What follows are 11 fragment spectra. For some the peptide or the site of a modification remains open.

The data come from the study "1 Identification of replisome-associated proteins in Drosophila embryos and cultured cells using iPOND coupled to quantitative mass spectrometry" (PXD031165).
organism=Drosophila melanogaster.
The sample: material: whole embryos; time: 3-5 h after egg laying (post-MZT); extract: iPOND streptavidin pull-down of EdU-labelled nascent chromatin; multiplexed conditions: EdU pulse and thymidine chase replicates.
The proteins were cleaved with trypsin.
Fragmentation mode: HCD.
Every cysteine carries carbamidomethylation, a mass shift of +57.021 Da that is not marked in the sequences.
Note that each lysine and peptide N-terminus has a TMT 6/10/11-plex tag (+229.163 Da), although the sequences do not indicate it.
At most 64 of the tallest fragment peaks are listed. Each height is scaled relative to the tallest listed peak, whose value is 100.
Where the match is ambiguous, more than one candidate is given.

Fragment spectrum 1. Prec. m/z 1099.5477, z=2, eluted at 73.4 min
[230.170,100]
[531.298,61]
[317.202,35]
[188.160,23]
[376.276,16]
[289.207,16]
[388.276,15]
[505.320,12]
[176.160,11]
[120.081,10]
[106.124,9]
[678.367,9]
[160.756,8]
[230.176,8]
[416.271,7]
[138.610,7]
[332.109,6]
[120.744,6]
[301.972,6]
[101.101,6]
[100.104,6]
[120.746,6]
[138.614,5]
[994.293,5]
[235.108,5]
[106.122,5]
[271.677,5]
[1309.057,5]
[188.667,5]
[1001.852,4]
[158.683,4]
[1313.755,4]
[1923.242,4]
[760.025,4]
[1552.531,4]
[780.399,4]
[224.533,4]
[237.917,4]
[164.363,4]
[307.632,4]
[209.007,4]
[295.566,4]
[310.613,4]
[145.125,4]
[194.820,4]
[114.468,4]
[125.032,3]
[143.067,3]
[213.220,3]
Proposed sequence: SVDFNNDTDDLEVEK
Estimated probability: 0.90
Assigned peaks: y1 at 376.276 | y2 at 505.320 | b1 at 317.202 | b2 at 416.271 | b3 at 531.298 | b4 at 678.367 | a1 at 289.207 | a2 at 388.276 | int(DTD) at 332.109 | immonium F at 120.081 | intact tag at 230.170

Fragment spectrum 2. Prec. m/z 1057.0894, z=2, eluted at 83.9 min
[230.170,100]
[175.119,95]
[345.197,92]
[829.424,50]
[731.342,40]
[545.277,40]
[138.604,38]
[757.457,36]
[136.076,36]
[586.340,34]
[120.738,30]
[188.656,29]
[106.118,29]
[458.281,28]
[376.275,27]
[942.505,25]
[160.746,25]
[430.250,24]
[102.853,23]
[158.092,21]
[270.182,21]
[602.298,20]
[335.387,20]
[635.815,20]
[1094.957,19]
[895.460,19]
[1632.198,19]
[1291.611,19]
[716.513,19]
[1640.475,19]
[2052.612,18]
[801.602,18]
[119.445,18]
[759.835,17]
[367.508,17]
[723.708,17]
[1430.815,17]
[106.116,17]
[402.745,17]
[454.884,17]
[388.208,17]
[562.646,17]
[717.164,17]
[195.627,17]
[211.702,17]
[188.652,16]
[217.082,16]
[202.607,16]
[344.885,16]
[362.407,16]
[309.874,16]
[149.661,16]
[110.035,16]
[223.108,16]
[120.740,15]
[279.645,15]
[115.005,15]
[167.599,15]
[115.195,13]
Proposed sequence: DLQGEGIVVTDAVVVVDR
Estimated probability: 0.90
Assigned peaks: y1 at 175.119 | y7 at 757.457 | b1 at 345.197 | b2 at 458.281 | b3 at 586.340 | b6 at 829.424 | b7 at 942.505 | y1-NH3 at 158.092 | int(GIV) at 270.182 | intact tag at 230.170

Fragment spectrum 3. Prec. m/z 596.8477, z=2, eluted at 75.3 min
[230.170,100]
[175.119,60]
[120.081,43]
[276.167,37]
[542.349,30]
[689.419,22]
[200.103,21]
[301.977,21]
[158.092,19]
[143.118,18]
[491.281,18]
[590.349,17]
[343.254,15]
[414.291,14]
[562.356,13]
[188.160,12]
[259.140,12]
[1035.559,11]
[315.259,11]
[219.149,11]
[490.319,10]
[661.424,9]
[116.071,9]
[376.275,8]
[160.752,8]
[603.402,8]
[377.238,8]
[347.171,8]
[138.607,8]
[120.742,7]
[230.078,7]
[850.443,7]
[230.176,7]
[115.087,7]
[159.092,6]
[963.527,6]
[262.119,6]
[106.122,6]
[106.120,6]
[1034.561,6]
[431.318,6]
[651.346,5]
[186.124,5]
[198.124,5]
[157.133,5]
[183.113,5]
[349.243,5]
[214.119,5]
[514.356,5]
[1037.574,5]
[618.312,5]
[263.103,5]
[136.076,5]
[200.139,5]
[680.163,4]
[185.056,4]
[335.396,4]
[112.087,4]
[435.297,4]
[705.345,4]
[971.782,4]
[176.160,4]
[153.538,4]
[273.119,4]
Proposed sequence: IAQFVETR
Estimated probability: 0.98
Assigned peaks: y1 at 175.119 | y2 at 276.167 | y5 at 651.346 | y7 at 850.443 | b1 at 343.254 | b2 at 414.291 | b3 at 542.349 | b4 at 689.419 | y1-NH3 at 158.092 | y2-NH3 at 259.140 | a1 at 315.259 | a3 at 514.356 | a4 at 661.424 | int(AQF) at 347.171 | immonium R-NH3 at 112.087 | immonium F at 120.081 | intact tag at 230.170

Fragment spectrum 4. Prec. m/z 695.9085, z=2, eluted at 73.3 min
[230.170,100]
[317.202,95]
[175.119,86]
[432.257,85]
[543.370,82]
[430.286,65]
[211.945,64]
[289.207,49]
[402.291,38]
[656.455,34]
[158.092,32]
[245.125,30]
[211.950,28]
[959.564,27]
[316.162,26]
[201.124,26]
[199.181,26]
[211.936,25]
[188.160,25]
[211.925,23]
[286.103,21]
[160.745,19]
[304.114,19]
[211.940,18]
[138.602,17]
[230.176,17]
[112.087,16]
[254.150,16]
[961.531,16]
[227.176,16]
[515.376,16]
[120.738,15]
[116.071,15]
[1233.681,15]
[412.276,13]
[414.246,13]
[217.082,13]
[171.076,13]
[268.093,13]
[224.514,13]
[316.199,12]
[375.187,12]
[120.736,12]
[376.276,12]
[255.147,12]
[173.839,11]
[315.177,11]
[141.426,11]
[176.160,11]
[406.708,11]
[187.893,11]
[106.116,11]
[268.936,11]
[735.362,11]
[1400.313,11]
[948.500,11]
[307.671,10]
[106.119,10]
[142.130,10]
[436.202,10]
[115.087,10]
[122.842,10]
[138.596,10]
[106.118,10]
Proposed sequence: SILISTDVASR
Estimated probability: 0.99
Assigned peaks: y1 at 175.119 | y4 at 432.257 | y7 at 735.362 | y9 at 961.531 | b1 at 317.202 | b2 at 430.286 | b3 at 543.370 | b4 at 656.455 | b7 at 959.564 | y1-NH3 at 158.092 | y2-NH3 at 245.125 | y3-H2O at 315.177 | y3-NH3 at 316.162 | y4-H2O at 414.246 | b2-H2O at 412.276 | a1 at 289.207 | a2 at 402.291 | a3 at 515.376 | int(IL-CO) at 199.181 | int(IS) at 201.124 | int(TD) at 217.082 | int(IL) at 227.176 | int(STD-H2O) at 286.103 | int(STD) at 304.114 | immonium R-NH3 at 112.087 | intact tag at 230.170

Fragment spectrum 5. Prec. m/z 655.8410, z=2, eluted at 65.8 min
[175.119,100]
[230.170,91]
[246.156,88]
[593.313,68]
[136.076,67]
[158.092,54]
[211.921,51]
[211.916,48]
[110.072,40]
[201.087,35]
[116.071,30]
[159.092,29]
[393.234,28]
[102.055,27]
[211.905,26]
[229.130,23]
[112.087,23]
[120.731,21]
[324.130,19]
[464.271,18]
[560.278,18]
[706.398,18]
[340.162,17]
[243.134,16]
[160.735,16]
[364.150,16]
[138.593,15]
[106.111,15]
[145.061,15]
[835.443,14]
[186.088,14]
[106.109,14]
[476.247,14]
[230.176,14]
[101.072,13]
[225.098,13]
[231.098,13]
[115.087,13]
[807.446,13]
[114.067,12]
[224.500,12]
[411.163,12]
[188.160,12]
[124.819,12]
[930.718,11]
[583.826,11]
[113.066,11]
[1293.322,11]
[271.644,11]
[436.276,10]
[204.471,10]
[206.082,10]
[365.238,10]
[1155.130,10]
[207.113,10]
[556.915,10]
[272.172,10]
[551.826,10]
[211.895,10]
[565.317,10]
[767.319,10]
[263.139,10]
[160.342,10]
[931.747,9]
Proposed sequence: YAELETEAR
Estimated probability: 0.99
Assigned peaks: y1 at 175.119 | y2 at 246.156 | y4 at 476.247 | b1 at 393.234 | b2 at 464.271 | b3 at 593.313 | b4 at 706.398 | b5 at 835.443 | y1-NH3 at 158.092 | y2-NH3 at 229.130 | a1 at 365.238 | a2 at 436.276 | a3 at 565.317 | a5 at 807.446 | immonium E at 102.055 | immonium R-NH3 at 112.087 | immonium Y at 136.076 | intact tag at 230.170

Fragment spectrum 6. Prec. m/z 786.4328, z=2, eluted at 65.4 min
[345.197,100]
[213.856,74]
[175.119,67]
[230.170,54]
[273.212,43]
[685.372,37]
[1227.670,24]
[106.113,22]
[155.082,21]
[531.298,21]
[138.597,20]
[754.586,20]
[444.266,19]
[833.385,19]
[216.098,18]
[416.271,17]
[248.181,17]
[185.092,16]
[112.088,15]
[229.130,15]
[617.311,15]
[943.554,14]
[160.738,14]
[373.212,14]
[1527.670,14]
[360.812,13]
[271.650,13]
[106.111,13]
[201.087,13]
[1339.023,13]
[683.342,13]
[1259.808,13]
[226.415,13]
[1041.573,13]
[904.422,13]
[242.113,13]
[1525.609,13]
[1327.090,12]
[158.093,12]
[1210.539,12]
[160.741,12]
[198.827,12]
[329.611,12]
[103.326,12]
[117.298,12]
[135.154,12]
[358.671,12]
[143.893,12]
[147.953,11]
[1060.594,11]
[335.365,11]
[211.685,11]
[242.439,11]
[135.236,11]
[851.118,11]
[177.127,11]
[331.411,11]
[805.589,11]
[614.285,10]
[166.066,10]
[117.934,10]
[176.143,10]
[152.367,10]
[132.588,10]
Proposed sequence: DVSPGISQAEIAR
Estimated probability: 0.45
Competing matches: DVSPGLSQAEIAR (confidence 0.45)
Assigned peaks (best match): y1 at 175.119 | y10 at 1041.573 | y12 at 1227.670 | b1 at 345.197 | b2 at 444.266 | b3 at 531.298 | b5 at 685.372 | y1-NH3 at 158.093 | y2-NH3 at 229.130 | a2 at 416.271 | int(SPG) at 242.113 | immonium R-NH3 at 112.088 | intact tag at 230.170

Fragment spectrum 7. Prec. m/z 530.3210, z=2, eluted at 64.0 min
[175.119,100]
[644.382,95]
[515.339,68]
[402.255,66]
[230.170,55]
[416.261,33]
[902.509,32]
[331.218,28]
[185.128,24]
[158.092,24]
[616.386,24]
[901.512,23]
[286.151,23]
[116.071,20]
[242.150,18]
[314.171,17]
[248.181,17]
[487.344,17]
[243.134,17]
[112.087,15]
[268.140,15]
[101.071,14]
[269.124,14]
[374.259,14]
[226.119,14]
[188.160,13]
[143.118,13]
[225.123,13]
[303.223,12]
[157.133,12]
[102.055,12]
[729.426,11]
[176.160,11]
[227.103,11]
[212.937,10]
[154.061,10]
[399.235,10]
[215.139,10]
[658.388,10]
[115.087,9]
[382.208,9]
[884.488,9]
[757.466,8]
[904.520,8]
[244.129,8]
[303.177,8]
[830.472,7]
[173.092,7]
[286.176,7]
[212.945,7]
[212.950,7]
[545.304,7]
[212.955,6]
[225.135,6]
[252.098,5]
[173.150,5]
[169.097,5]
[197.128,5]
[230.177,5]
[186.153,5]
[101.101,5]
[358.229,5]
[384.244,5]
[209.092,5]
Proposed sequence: TALELQR
Estimated probability: 0.99
Assigned peaks: y1 at 175.119 | y2 at 303.177 | y3 at 416.261 | y4 at 545.304 | y5 at 658.388 | y6 at 729.426 | b1 at 331.218 | b2 at 402.255 | b3 at 515.339 | b4 at 644.382 | b5 at 757.466 | y1-NH3 at 158.092 | y2-NH3 at 286.151 | y3-NH3 at 399.235 | b2-H2O at 384.244 | a1 at 303.223 | a2 at 374.259 | a3 at 487.344 | a4 at 616.386 | int(AL-CO) at 157.133 | int(AL) at 185.128 | int(LE-CO) at 215.139 | int(LE-H2O) at 225.123 | int(LQ) at 242.150 | int(LE) at 243.134 | int(ALE) at 314.171 | immonium Q at 101.071 | immonium E at 102.055 | immonium R-NH3 at 112.087 | intact tag at 230.170

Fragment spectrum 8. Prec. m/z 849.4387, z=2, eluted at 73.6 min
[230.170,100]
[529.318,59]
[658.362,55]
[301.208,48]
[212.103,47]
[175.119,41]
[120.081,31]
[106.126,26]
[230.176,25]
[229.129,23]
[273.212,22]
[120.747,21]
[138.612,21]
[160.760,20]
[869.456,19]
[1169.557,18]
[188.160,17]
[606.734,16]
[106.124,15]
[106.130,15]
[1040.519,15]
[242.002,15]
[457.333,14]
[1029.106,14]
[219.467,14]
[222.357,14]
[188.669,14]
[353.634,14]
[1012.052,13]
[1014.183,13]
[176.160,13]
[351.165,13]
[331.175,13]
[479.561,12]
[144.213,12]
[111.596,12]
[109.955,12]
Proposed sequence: AIDEPNFSVSYAR
Estimated probability: 0.90
Assigned peaks: y1 at 175.119 | y9 at 1040.519 | y10 at 1169.557 | b1 at 301.208 | b3 at 529.318 | b4 at 658.362 | b6 at 869.456 | y2-NH3 at 229.129 | a1 at 273.212 | immonium F at 120.081 | intact tag at 230.170

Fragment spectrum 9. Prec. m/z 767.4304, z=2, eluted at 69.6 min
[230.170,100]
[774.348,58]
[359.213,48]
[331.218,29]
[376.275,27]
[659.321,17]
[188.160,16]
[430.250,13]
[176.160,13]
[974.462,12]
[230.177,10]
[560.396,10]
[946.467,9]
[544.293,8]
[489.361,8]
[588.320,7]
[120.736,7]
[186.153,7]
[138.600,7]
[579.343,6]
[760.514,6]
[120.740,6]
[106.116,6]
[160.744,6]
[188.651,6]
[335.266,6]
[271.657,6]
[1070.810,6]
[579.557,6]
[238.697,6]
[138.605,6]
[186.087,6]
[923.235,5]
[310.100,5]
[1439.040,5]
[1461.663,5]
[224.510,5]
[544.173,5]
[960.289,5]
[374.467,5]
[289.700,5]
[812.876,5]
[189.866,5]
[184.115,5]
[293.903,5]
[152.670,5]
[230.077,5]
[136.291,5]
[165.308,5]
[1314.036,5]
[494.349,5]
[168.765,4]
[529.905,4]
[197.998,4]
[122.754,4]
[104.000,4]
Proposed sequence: EANDDLSALK
Estimated probability: 0.99
Assigned peaks: y1 at 376.275 | y2 at 489.361 | y3 at 560.396 | y5 at 760.514 | b1 at 359.213 | b2 at 430.250 | b3 at 544.293 | b4 at 659.321 | b5 at 774.348 | b7 at 974.462 | a1 at 331.218 | a7 at 946.467 | int(AN) at 186.087 | int(ND) at 230.077 | intact tag at 230.170

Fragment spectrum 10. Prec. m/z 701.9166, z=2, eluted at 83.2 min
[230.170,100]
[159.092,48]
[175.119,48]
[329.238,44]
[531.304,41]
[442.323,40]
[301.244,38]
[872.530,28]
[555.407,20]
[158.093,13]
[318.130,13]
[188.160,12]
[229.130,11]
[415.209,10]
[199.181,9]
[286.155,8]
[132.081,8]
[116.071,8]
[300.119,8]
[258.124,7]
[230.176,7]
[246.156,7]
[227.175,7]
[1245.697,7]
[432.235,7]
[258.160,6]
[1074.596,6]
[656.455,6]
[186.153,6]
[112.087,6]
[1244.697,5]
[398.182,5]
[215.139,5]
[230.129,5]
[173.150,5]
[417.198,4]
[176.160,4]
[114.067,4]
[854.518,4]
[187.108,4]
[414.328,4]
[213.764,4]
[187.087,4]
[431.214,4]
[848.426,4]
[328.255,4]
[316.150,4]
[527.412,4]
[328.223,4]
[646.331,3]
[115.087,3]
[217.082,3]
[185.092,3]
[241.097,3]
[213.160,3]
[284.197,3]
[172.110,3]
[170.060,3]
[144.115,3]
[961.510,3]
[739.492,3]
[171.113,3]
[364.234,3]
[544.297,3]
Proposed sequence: VLITTDVWAR
Estimated probability: 0.99
Assigned peaks: y1 at 175.119 | y2 at 246.156 | y3 at 432.235 | y4 at 531.304 | y5 at 646.331 | y7 at 848.426 | y8 at 961.510 | y9 at 1074.596 | b1 at 329.238 | b2 at 442.323 | b3 at 555.407 | b4 at 656.455 | b6 at 872.530 | y1-NH3 at 158.093 | y2-NH3 at 229.130 | y3-NH3 at 415.209 | b5-H2O at 739.492 | b6-H2O at 854.518 | a1 at 301.244 | a2 at 414.328 | a3 at 527.412 | int(LI-CO) at 199.181 | int(IT) at 215.139 | int(TD) at 217.082 | int(LI) at 227.175 | int(WA-CO) at 230.129 | int(WA) at 258.124 | int(VW-CO) at 258.160 | int(VW) at 286.155 | int(TTD-H2O) at 300.119 | int(TDV) at 316.150 | int(TTD) at 318.130 | int(LIT) at 328.223 | int(TTDV) at 417.198 | int(ITTD) at 431.214 | immonium R-NH3 at 112.087 | immonium W at 159.092 | intact tag at 230.170

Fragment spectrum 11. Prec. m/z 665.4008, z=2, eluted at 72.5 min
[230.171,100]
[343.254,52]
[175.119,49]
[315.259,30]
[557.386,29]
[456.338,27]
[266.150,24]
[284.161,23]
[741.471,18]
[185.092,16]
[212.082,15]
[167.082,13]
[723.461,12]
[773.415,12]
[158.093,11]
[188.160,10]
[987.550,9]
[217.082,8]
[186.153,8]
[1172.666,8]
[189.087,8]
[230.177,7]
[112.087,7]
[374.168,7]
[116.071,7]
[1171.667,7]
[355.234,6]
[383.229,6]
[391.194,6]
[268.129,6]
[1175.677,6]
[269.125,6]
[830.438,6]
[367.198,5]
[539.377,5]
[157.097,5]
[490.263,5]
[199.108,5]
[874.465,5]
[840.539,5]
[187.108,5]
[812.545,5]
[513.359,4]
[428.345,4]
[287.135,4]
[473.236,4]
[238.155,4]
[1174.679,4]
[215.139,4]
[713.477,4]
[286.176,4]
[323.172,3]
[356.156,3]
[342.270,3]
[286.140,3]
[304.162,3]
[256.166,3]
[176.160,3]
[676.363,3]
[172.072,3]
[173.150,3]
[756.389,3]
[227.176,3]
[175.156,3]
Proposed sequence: LITPSVVSER
Estimated probability: 0.99
Assigned peaks: y1 at 175.119 | y2 at 304.162 | y3 at 391.194 | y4 at 490.263 | y6 at 676.363 | y7 at 773.415 | y8 at 874.465 | y9 at 987.550 | b1 at 343.254 | b2 at 456.338 | b3 at 557.386 | b5 at 741.471 | b6 at 840.539 | y1-NH3 at 158.093 | y2-NH3 at 287.135 | y3-NH3 at 374.168 | y4-NH3 at 473.236 | y7-NH3 at 756.389 | b3-H2O at 539.377 | b5-H2O at 723.461 | a1 at 315.259 | a2 at 428.345 | a5 at 713.477 | a6 at 812.545 | int(PS-CO) at 157.097 | int(PS-H2O) at 167.082 | int(PS) at 185.092 | int(SV) at 187.108 | int(SE-CO) at 189.087 | int(TP) at 199.108 | int(IT) at 215.139 | int(SE) at 217.082 | int(PSV-H2O) at 266.150 | int(TPS-H2O) at 268.129 | int(PSV) at 284.161 | int(TPS) at 286.140 | int(SVV) at 286.176 | int(PSVV) at 383.229 | immonium R-NH3 at 112.087 | intact tag at 230.171